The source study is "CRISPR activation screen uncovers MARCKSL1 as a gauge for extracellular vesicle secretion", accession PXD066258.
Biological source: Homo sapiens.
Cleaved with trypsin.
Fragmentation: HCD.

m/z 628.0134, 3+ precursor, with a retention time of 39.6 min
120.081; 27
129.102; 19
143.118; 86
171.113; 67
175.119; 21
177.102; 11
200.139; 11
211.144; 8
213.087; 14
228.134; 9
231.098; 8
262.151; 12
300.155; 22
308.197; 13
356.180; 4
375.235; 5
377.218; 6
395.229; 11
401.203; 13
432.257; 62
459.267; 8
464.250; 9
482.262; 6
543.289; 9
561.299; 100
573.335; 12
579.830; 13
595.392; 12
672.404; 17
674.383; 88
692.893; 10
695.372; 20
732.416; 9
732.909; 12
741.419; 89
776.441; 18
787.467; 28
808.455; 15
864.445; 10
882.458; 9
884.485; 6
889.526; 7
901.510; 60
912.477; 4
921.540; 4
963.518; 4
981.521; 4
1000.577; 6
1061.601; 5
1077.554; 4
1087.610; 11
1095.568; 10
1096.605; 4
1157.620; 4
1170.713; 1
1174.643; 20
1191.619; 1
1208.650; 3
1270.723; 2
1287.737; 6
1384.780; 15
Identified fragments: 175.119 -> y1 +R, 262.151 -> y2 +S, 375.235 -> y3 +L, 432.257 -> y4 +G, 561.299 -> y5 +E, 674.383 -> y6 +L, 787.467 -> y7 +L, 901.510 -> y8 +N, 1000.577 -> y9 +V, 1087.610 -> y10 +S, 1174.643 -> y11 +S, 1287.737 -> y12 +L, 1384.780 -> y13 +P, 692.893 -> y13++, 741.419 -> y14++ +P, 171.113 -> b2 +AV, 300.155 -> b3 +E, 401.203 -> b4 +T, 882.458 -> b9, 981.521 -> b10 +V, 1095.568 -> b11 +N, 1208.650 -> b12 +L, 543.289 -> y5-H2O, 884.485 -> y8-NH3, 1157.620 -> y11-NH3, 732.416 -> y14-H2O++, 732.909 -> y14-NH3++, 864.445 -> b9-H2O, 963.518 -> b10-H2O, 1077.554 -> b11-H2O, 1191.619 -> b12-NH3, 143.118 -> a2, 200.139 -> internal NL-CO, 211.144 -> internal PL, 213.087 -> internal ET-H2O, 228.134 -> internal NL, 231.098 -> internal ET, 308.197 -> internal PPL, 395.229 -> internal PPLS, 482.262 -> internal PPLSS
Proposed peptide: AVETPPLSSVNLLEGLSR, 99%
Modifications: none | Precursor error: -1.3 ppm | Cleavages seen: 16 of 17 | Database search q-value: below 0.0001 | Protein match: GTPase-activating protein and VPS9 domain-containing protein 1 (GAPVD1, Q14C86) | Position in protein: 387-404 | Observed mass: 1881.018 Da